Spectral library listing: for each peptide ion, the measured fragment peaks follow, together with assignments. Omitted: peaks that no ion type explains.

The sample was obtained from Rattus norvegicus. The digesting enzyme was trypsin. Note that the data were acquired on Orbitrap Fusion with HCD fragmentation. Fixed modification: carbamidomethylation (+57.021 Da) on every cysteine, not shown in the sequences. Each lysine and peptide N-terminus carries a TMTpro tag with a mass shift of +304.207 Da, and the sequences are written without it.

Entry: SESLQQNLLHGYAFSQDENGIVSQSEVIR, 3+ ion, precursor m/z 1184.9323
175.119	440	y1
195.088	406	internal HG
243.109	324	internal QN
358.151	259	internal HGY
387.272	196	y3
392.247	211	b1
429.188	258	internal HGYA
521.289	314	b2
590.311	194	b3-H2O
608.321	734	b3
721.405	999	b4
727.899	318	b10^2
728.401	339	b10^2 iso1
756.410	541	b11^2
818.437	546	y7
837.942	253	b12^2
838.443	419	b12^2 iso1
849.464	782	b5
917.504	368	y8
977.521	325	b6
1087.610	225	y10
1091.564	525	b7
1201.652	201	y11
1202.655	205	y11 iso1
1204.650	549	b8
1317.732	307	b9
1318.734	456	b9 iso1
1330.695	339	y12
Confidence: very strong, 99%

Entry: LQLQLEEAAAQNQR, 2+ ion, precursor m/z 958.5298
175.119	281	y1
303.178	129	y2
305.215	638	tag ion
390.304	418	a1
400.194	138	y3-NH3
417.221	125	y3
418.299	999	b1
546.357	729	b2
616.317	120	y5
659.441	302	b3
687.352	148	y6
758.390	351	y7
787.499	335	b4
887.433	233	y8
900.582	194	b5
950.019	207	prec-NH3^2
1016.475	161	y9
1129.559	282	y10
1257.616	218	y11
1370.702	221	y12
1498.758	233	y13
Confidence: very strong, 99%

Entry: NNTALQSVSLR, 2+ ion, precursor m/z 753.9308
158.093	210	y1-NH3
175.119	999	y1
305.215	292	tag ion
358.209	144	y3-NH3
419.258	270	b1
561.335	154	y5
634.349	234	b3
689.394	168	y6
705.384	623	b4
745.419	268	prec-NH3^2
802.478	166	y7
818.469	317	b5
873.515	213	y8
974.564	191	y9
1088.606	212	y10
Confidence: very strong, 99%

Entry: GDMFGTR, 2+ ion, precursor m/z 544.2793
120.081	200	Imm-F
158.092	217	y1-NH3
159.076	40	internal GT
175.119	611	y1
259.140	117	y2-NH3
276.167	46	y2
305.215	99	tag ion
316.162	159	y3-NH3
333.188	82	y3
463.230	99	y4-NH3
477.263	422	b2
480.257	106	y4
580.309	50	a3
594.271	48	y5-NH3
608.303	309	b3
611.297	999	y5
726.323	42	y6
727.377	55	a4
755.372	87	b4
812.393	120	b5
Confidence: very strong, 99%

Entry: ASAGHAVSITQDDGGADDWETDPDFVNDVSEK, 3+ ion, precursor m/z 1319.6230
213.087	211	internal DP
230.114	119	internal TQ
305.214	255	tag ion
328.114	111	internal DPD
360.155	268	internal PDF
364.704	770	b5^2
376.252	286	b1
400.223	827	b6^2
449.757	434	b7^2
451.320	737	y1
463.283	140	b2
484.267	778	b8-H2O^2
493.273	246	b8^2
534.320	140	b3
540.809	322	b9-H2O^2
580.362	344	y2
591.340	443	b4
667.394	999	y3
688.293	169	internal PDFVND
700.406	183	a5
728.401	608	b5
766.463	490	y4
799.438	723	b6
836.418	113	b15^2
881.489	215	y5
898.506	563	b7
967.527	222	b8-H2O
985.539	199	b8
986.961	254	b18^2
995.531	530	y6
1080.612	198	b9-H2O
1094.601	206	y7
1241.670	175	y8
1453.747	269	y10
Confidence: very strong, 99%